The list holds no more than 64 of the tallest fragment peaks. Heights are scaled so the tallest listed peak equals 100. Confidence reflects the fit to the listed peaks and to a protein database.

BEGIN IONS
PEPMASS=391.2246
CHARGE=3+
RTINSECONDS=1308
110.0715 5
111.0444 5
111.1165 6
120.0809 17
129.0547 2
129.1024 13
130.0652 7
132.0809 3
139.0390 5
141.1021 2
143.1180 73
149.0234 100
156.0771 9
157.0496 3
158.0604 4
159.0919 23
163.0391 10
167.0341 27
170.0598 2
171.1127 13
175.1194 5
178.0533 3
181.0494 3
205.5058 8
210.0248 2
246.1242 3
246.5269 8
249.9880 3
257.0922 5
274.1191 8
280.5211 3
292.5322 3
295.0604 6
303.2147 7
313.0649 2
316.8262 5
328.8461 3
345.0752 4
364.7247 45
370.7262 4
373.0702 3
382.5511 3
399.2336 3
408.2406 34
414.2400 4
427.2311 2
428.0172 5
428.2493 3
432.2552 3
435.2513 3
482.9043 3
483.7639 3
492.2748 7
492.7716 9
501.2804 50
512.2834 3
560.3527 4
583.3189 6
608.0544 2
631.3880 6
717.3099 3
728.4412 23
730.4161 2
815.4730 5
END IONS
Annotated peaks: 143.1180 (a(2)), 501.2804 (y(8) 2+), 364.7247 (y(6) 2+), 408.2406 (y(7) 2+), 159.0919 (imm. W), 728.4412 (y(6)), 171.1127 (b(2)), 492.7716 (y(8)-NH3 2+), 274.1191 (int(WS)), 492.2748 (y(8)-H2O 2+), 303.2147 (y(2)), 631.3880 (y(5)), 175.1194 (y(1)), 815.4730 (y(7)), 560.3527 (y(4)), 432.2552 (y(3)), 246.1242 (int(WS-CO)), 399.2336 (y(7)-H2O 2+)
What it could be:
#1 GLWSPAKEKR - almost certain, 99%
Calculated monoisotopic mass: 1170.6509 Da; Explained intensity: 50%; Cleavages seen: 8 of 9; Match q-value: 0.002; Source protein: Galanin peptides (GAL, P22466); Location: 23-32; Precursor neutral mass: 1170.652 Da; Stretches of unproven order: G1-L2

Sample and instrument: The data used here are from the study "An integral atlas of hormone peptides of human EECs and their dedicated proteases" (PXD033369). Species: Homo sapiens. The sample: genotype: CPE knockout. No protease was used to prepare these peptides. For these measurements the instrument was Orbitrap Exploris 480.